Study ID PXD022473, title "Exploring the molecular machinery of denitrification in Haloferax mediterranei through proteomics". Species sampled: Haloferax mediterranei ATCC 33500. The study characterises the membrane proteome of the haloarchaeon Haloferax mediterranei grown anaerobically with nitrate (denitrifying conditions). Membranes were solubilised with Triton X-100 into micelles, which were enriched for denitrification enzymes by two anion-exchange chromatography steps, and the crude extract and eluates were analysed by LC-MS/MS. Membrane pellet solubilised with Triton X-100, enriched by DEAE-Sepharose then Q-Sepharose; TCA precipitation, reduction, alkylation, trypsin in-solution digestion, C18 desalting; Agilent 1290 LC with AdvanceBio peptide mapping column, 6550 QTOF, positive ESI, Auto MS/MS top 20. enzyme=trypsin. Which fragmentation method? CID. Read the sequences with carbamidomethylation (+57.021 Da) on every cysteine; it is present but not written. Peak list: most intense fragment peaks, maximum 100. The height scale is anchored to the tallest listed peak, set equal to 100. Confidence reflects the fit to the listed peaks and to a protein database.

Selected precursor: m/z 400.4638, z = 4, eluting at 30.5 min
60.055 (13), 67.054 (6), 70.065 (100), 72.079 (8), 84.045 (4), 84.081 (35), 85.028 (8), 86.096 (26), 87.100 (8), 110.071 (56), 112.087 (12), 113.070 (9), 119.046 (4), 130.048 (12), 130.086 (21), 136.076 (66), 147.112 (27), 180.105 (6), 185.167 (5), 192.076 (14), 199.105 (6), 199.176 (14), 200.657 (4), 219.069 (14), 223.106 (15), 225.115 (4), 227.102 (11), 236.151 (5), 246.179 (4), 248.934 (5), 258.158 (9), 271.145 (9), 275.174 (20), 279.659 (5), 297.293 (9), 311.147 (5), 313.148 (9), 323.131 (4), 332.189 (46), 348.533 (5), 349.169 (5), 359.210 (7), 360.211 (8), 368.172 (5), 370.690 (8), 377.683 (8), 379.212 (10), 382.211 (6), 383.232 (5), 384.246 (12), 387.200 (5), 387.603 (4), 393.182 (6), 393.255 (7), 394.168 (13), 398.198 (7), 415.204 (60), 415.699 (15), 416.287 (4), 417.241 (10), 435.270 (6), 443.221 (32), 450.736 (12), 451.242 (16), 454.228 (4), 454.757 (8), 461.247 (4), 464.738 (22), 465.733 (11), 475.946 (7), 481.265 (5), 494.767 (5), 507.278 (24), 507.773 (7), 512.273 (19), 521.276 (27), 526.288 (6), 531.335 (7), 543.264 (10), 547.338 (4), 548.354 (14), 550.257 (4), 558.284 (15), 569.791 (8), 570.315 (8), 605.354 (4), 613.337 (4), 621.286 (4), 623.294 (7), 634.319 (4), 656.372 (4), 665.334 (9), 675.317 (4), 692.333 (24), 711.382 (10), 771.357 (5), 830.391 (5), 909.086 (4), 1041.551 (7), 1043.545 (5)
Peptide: RTEYAAHVIPEGGAK
Estimated confidence: firm, 99%
Elemental formula: C70H111N21O22; Monoisotopic mass: 1597.8213 Da; Error: +3.0 ppm; Bonds covered: 11 of 14; Protein: FAD-dependent oxidoreductase (fixC, I3R5W1); Protein positions: 296-310; Observed mass: 1597.826 Da; Order not fixed by the main ion series: R1-T2, P10-E11, G13-A14
Ions assigned:
* 70.065 = P immonium
* 72.079 = V immonium
* 84.045 = E-18 immonium
* 84.081 = K-17 immonium
* 86.096 = L/I immonium
* 110.071 = H immonium
* 112.087 = R-17 immonium
* 130.086 = y1-17
* 136.076 = Y immonium
* 147.112 = y1
* 199.105 = internal PE-28
* 227.102 = internal PE
* 258.158 = b2
* 275.174 = y3
* 311.147 = b5^2+
* 332.189 = y4
* 359.210 = a3
* 387.200 = b3
* 415.204 = b7^2+
* 443.221 = y5-18
* 464.738 = b8^2+
* 481.265 = y10-17^2+
* 512.273 = b9-18^2+
* 521.276 = b9^2+
* 550.257 = b4
* 558.284 = y6
* 634.319 = b11^2+
* 675.317 = b6-17
* 692.333 = b6
* 1041.551 = b9